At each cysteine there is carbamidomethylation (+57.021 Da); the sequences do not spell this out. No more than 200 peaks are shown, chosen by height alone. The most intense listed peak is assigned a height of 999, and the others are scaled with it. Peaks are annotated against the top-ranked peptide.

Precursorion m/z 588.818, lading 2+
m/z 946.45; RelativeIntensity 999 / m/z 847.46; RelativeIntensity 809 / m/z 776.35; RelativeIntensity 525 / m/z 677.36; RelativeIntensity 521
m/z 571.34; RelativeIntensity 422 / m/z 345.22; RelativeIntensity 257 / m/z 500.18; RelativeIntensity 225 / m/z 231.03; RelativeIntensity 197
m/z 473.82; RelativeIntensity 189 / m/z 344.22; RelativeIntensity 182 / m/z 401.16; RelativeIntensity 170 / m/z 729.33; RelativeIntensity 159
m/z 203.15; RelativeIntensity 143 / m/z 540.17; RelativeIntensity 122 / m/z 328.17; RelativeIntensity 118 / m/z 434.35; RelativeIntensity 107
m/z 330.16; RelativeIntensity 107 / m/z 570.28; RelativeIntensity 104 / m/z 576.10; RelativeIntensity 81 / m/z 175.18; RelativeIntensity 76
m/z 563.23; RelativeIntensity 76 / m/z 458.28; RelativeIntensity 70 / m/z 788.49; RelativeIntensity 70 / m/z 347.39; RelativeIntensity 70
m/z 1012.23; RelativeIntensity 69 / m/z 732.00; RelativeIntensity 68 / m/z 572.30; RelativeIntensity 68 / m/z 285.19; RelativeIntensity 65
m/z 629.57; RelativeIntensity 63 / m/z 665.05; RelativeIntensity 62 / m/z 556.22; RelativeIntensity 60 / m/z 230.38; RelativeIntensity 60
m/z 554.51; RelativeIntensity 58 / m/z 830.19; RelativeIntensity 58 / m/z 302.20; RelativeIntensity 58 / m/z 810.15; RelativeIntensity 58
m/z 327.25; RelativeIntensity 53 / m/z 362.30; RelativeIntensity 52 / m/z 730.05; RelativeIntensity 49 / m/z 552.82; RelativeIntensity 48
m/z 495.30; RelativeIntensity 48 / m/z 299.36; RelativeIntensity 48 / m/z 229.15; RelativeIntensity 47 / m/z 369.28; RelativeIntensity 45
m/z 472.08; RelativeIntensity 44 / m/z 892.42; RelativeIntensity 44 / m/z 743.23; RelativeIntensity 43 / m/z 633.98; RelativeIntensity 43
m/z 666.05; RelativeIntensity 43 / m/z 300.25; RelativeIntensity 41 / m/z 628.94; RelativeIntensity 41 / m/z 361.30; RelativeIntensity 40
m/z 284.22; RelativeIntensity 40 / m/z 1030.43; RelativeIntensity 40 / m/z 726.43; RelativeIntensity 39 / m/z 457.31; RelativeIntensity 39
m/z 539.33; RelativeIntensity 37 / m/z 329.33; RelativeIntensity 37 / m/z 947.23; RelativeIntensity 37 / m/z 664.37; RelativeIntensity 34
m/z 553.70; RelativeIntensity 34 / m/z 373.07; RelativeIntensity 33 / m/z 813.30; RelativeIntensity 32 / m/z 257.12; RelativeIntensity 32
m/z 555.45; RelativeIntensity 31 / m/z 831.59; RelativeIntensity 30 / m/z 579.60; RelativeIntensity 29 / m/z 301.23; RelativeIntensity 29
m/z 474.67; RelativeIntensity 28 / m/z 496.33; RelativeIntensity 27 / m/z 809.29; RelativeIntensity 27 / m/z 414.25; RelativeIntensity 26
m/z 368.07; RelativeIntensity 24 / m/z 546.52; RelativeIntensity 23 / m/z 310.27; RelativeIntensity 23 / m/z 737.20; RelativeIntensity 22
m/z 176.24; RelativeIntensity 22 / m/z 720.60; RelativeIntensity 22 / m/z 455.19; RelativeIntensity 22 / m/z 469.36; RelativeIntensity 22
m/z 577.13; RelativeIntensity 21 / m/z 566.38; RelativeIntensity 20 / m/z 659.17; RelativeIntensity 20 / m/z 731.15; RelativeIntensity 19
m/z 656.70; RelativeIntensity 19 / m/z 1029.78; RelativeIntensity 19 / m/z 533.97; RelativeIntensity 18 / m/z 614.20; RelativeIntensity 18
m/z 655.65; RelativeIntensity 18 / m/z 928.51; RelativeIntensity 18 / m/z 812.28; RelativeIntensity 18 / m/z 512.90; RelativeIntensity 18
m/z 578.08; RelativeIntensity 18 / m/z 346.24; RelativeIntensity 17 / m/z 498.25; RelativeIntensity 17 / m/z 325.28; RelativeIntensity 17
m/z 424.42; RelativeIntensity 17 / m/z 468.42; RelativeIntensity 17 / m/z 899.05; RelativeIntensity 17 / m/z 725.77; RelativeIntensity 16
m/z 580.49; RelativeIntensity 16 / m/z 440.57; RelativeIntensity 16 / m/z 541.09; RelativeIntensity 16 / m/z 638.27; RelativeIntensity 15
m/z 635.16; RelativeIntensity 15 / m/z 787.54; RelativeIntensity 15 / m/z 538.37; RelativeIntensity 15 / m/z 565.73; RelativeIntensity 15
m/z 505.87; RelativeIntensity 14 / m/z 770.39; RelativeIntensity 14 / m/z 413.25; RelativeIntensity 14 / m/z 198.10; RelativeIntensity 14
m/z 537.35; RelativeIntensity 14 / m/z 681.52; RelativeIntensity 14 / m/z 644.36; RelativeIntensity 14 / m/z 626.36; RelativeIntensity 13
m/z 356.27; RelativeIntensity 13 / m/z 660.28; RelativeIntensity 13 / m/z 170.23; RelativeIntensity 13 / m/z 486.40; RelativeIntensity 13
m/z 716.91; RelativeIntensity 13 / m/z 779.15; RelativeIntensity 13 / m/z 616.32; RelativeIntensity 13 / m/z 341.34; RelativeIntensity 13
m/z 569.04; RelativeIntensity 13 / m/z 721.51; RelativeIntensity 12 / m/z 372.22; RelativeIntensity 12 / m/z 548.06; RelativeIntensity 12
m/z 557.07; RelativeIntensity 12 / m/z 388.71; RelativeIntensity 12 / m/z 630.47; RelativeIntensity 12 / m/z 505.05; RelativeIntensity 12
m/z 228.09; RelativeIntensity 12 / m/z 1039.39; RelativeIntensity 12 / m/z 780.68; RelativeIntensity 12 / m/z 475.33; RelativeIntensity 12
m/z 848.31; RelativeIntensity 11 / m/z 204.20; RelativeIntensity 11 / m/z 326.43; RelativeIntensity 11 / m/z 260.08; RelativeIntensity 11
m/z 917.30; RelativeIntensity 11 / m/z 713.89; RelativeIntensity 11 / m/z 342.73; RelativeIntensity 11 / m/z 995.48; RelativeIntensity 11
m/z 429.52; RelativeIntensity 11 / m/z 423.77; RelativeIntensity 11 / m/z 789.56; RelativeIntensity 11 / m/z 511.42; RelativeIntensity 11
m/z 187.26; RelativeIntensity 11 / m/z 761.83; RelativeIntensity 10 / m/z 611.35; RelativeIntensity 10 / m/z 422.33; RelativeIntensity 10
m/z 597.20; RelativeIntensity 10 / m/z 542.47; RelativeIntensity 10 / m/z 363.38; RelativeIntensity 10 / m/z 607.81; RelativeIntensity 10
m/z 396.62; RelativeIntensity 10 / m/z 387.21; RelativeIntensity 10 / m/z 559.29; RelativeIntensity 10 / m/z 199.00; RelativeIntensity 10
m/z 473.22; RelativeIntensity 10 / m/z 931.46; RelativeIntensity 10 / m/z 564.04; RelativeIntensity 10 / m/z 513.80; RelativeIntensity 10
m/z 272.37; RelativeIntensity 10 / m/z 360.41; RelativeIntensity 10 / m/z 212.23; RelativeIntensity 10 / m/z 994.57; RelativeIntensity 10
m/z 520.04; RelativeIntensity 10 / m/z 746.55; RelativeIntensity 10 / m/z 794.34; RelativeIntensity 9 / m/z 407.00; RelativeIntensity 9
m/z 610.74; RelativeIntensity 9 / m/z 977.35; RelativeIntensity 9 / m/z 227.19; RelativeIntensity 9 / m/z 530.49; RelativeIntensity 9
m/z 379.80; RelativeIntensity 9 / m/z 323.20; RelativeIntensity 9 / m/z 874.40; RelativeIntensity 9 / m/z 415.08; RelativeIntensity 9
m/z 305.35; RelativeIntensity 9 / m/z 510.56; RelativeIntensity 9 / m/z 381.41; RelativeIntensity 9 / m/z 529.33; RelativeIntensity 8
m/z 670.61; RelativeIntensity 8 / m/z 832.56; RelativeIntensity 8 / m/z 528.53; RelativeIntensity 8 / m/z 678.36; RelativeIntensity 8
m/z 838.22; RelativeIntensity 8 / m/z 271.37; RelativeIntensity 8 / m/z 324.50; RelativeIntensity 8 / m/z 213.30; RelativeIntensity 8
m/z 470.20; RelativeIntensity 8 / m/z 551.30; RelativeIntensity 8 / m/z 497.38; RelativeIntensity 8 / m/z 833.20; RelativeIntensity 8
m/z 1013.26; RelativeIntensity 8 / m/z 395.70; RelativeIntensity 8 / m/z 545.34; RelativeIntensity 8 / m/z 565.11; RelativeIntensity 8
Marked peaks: 203.15 a2 | 231.03 b2 | 302.20 a3 | 330.16 b3 | 401.16 b4 | 434.35 y4 | 473.82 y9++ | 500.18 b5 | 563.23 y5 | 564.04 y5 iso1 | 677.36 y6 | 678.36 y6 iso1 | 743.23 b7 | 776.35 y7 | 813.30 b8-NH3 | 847.46 y8 | 848.31 y8 iso1 | 946.45 y9 | 1030.43 b10
Suggested sequence: VMVAVNESSIK
Confidence: high
Chemical formula: C50H89N13O17S | Calculated monoisotopic mass: 1175.6220 Da | Cleavages seen: 7 of 10 | Species: Oryza sativa | Stretches of unproven order: V1-M2, S8-I10

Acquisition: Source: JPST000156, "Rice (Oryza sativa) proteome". The sample is from Oryza sativa. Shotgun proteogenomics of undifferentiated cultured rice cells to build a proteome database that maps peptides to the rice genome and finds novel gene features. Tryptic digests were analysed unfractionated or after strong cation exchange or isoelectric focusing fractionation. Recorded for this sample: material: undifferentiated cultured cells; extract: tryptic digest. Digestion enzyme: trypsin. MS used: LTQ Orbitrap. Fragments were measured at unit resolution, so match them within 0.5 m/z.